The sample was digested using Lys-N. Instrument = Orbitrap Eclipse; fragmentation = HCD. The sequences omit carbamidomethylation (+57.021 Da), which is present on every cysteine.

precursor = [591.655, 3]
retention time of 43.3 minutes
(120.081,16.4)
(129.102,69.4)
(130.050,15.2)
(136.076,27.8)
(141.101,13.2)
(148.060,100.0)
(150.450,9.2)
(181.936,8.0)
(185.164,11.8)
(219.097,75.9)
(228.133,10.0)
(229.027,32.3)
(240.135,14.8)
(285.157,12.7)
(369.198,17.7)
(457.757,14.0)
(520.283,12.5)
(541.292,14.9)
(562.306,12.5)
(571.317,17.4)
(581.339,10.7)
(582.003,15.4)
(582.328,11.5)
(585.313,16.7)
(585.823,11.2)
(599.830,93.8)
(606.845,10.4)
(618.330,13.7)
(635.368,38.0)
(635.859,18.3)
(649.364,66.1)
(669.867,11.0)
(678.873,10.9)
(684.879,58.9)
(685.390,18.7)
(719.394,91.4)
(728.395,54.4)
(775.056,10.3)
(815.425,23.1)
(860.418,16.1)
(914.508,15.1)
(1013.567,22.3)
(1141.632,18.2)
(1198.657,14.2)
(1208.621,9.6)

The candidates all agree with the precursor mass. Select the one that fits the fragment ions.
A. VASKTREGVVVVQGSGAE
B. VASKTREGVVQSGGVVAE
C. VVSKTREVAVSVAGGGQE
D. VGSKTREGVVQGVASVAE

The answer is D.

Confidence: 99%
Peak annotations:
m/z 148.06: y1
m/z 599.83: b12++
m/z 719.39: b15-H2O++
m/z 219.10: y2
m/z 129.10: a2
m/z 649.36: b13++
m/z 684.88: b14++
m/z 728.40: b15++
m/z 815.43: b8
m/z 1013.57: b10
m/z 1141.63: b11
m/z 571.32: b11++
m/z 130.05: y1-H2O
m/z 914.51: b9
m/z 1198.66: b12
m/z 457.76: b9++
m/z 285.16: int VQG
m/z 562.31: b11-H2O++
m/z 228.13: b5-H2O++